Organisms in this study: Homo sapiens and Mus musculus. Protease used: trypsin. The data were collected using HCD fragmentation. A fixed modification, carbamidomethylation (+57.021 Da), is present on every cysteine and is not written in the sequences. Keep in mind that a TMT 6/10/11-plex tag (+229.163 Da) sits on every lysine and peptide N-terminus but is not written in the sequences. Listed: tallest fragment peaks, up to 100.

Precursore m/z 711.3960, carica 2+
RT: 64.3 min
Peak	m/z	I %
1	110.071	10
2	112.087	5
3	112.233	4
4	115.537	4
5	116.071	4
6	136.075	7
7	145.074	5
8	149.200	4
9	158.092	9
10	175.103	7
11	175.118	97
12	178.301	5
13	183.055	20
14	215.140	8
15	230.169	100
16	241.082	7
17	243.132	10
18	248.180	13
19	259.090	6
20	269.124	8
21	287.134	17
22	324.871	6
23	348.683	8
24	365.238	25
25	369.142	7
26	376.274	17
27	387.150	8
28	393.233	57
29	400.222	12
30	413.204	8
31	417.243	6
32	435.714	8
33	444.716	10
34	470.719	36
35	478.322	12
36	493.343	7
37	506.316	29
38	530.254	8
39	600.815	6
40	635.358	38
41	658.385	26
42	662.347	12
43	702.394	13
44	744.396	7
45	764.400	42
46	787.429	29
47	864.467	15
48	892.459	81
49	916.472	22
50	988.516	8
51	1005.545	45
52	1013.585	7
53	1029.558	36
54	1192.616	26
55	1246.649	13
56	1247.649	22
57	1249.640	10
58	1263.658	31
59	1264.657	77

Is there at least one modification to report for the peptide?
No modifications to list.

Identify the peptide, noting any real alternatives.
YIEEQLLER, confident, 99%

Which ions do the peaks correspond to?
230.169,cleaved tag
175.118,y1
892.459,b5
393.233,b1
1005.545,b6
764.400,b4
635.358,b3
1029.558,y8
506.316,b2
787.429,y6
658.385,y5
365.238,a1
916.472,y7
287.134,y2-NH3
864.467,a5
702.394,p-H2O++
400.222,y3-NH3
478.322,a2
243.132,int. IE
158.092,y1-NH3
988.516,b6-NH3
387.150,int. EEQ
215.140,int. IE-CO
369.142,int. EEQ-H2O
241.082,int. EE-H2O
136.075,Imm-Y
417.243,y3
259.090,int. EE
112.087,Imm-R-NH3

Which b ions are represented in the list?
b1, b2, b3, b4, b5 and b6.

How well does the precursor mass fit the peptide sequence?
Against the calculated m/z of 711.3955, the error is +0.7 ppm.

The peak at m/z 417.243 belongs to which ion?
What appears at m/z 417.243 is y3, namely the last 3 residues (LER), charge 1+.

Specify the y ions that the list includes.
y1, y3, y5, y6, y7 and y8.